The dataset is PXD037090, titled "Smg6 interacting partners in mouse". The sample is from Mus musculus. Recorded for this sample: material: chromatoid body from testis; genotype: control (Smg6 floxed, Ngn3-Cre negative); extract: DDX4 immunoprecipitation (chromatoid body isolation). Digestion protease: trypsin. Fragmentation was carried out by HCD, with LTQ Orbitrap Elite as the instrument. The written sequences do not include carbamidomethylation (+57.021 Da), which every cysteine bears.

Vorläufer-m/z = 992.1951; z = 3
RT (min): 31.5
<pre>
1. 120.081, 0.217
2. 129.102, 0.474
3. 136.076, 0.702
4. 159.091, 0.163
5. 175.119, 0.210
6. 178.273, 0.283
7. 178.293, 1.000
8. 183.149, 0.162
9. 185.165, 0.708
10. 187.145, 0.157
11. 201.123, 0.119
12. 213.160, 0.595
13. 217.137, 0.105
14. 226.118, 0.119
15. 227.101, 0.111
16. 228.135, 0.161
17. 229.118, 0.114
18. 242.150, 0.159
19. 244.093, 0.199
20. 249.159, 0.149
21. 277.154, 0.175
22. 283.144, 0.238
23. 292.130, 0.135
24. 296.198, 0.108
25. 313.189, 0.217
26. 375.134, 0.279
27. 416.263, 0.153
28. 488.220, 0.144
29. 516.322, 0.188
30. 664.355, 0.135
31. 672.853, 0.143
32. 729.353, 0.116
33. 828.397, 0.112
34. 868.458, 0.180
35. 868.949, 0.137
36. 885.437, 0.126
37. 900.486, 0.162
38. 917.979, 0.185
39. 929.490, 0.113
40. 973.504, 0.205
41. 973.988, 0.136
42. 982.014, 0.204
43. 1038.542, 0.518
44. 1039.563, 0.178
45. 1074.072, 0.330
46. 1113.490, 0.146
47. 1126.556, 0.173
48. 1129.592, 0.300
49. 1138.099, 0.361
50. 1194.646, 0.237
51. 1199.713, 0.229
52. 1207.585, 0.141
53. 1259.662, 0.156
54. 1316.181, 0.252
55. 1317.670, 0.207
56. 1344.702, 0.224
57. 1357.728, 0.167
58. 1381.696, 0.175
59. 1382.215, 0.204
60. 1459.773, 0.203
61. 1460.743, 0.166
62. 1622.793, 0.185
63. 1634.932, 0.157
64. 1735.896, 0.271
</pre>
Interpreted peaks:
175.119 y1
416.263 y3
900.486 y7
1344.702 y11
672.853 y11++
1459.773 y12
1622.793 y13
1735.896 y14
868.458 y14++
917.979 y15++
982.014 y16++
1038.542 y17++
1074.072 y18++
1138.099 y19++
1194.646 y20++
1316.181 y22++
1381.696 y23++
213.160 b2
664.355 y11-NH3++
973.504 y16-NH3++
1129.592 y19-NH3++
185.165 a2
201.123 internal EV-CO
228.135 internal QV
229.118 internal EV
242.150 internal QL
244.093 internal DQ
249.159 internal LY-CO
277.154 internal LY
375.134 internal MDQ
136.076 imm Y
Call: VLMDQLQALQVLYDTSQKQQEVLQR (confidence 99%)
Modified residues: none
Chemical formula: C129H216N36O42S
Monoisotopic mass: 2973.5594 Da
Precursor mass error: +1.4 ppm
Explained intensity: 55%
Protein match: Coiled-coil domain-containing protein 136 (Ccdc136, Q3TVA9)
Protein's organism: Mus musculus
Order not shown by the fragments: V1-L2, D4-Q5, T15-K18, Q19-V22, L23-Q24